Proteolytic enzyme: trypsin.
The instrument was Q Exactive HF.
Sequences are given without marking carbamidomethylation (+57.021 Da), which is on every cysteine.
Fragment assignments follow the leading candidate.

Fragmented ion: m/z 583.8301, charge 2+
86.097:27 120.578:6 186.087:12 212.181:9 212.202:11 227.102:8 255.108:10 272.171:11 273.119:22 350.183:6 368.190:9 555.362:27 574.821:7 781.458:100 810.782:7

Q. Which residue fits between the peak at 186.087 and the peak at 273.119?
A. The gap amounts to 87.032; the matching residue is serine (S) at residue mass 87.032.

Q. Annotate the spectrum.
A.
m/z 86.097: immonium L/I
m/z 186.087: b2
m/z 227.102: int PE
m/z 255.108: b3-H2O
m/z 272.171: y2
m/z 273.119: b3
m/z 368.190: b4-H2O
m/z 555.362: y5
m/z 574.821: precursor-H2O 2+
m/z 781.458: y7

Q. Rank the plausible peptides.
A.
  QGSLPEGLIPR (almost certain)

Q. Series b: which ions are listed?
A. b2 and b3.